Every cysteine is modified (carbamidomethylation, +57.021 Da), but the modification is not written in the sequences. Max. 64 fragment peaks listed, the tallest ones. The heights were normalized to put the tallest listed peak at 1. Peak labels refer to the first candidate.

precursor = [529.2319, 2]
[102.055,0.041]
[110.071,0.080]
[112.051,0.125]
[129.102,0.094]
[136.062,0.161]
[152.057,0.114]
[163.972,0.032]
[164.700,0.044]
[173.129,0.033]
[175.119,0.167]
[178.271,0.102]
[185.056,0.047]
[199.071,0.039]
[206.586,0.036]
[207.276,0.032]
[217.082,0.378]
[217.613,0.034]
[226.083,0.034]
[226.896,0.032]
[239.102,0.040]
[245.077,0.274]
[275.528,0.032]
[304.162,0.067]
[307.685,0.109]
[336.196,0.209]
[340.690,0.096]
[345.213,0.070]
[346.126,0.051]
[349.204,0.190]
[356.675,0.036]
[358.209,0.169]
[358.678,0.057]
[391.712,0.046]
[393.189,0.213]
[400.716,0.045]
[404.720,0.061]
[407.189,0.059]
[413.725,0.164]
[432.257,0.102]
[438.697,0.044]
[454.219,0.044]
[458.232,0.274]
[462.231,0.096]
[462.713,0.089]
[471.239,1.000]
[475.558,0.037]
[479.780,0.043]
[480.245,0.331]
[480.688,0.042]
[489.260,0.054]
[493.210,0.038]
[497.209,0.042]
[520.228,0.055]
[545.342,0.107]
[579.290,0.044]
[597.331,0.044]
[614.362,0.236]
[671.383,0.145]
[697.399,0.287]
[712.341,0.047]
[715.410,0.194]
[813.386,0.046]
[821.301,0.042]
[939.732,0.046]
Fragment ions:
y1: 175.119
y2: 304.162
y3: 432.257
y4: 545.342
y5: 712.341
y5²⁺: 356.675
y6: 813.386
b2: 245.077
b3: 346.126
y5-H3PO4: 614.362
y5-H3PO4²⁺: 307.685
y6-H3PO4: 715.410
y6-H3PO4²⁺: 358.209
y7-H2O²⁺: 462.713
b7-H3PO4²⁺: 393.189
a2: 217.082
precursor-H3PO4²⁺: 480.245
precursor-H2O²⁺: 520.228
E immonium: 102.055
Peptide matches:
#1 DETS[Phospho]LKER (almost certain, 99%)
Mods: phosphorylation on S4 | Elemental formula: C39H69N12O20P | Theoretical neutral mass: 1056.4489 Da | Share of listed intensity explained: 38% | Cleavages seen: 6 of 7 | Neutral mass: 1056.449 Da | Residues the ladder does not order: D1-E2

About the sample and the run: The study's record names Saccharomyces cerevisiae and Homo sapiens. Sample conditions: extract: phosphopeptides (Fe(III)-IMAC enrichment). MS/MS acquired on Orbitrap Fusion Lumos.